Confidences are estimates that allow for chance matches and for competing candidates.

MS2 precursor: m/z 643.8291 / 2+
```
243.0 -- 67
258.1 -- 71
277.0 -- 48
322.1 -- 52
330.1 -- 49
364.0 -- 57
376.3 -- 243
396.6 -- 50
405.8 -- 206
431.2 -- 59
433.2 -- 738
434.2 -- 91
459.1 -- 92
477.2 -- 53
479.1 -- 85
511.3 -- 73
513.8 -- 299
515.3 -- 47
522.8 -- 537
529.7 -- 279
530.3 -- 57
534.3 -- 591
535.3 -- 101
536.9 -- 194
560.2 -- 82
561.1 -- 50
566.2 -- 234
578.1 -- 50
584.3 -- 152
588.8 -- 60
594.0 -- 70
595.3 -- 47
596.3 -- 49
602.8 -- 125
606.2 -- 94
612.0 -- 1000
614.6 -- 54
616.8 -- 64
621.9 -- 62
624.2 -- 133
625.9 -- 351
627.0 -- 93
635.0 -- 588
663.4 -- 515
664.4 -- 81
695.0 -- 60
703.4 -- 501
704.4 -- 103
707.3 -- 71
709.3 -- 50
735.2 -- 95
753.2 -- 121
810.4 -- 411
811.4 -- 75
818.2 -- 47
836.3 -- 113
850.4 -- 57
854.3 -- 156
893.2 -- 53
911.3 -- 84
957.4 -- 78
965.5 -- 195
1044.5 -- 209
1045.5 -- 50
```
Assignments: 376.3 -> y1 +K(tmt), 433.2 -> y2 +G, 534.3 -> y3 +T, 663.4 -> y4 +E, 810.4 -> y5 +M(ox), 405.8 -> y5 2+, 957.4 -> y6 +F, 479.1 -> y6 2+, 1044.5 -> y7 +S, 522.8 -> y7 2+, 243.0 -> b2 +LE, 330.1 -> b3 +S, 477.2 -> b4 +F, 624.2 -> b5 +M(ox), 753.2 -> b6 +E, 854.3 -> b7 +T, 911.3 -> b8 +G, 513.8 -> y7-H2O 2+, 459.1 -> b4-H2O, 606.2 -> b5-H2O, 735.2 -> b6-H2O, 836.3 -> b7-H2O, 893.2 -> b8-H2O, 596.3 -> a5, 635.0 -> prec-H2O 2+, 434.2 -> y2 iso1, 535.3 -> y3 iso1, 664.4 -> y4 iso1, 811.4 -> y5 iso1, 1045.5 -> y7 iso1
ID: LESFM(ox)ETGK(tmt) [99%]
Modified residues: oxidation on M5 and a TMT 6/10/11-plex tag on K9
Chemical formula: C53[13C]4H92N11[15N]O19S
Error: +0.7 ppm
Matched intensity: 57%
Bonds covered: 7 of 8
Taxon: Homo sapiens
Neutral mass: 1285.644 Da
Residues whose order the peaks leave open: L1-E2

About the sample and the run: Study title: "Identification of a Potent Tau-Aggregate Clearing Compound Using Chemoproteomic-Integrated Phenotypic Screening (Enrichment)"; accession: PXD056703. organism=Homo sapiens. Recorded for this sample: strain: SH-SY5Y; material: cell lysate; extract: streptavidin enrichment of probe-labelled proteins. Digestion enzyme: trypsin. The peptide ions were fragmented by CID; the mass spectrometer was Orbitrap Fusion Lumos. The fragment scans are low resolution (about ±0.5 m/z).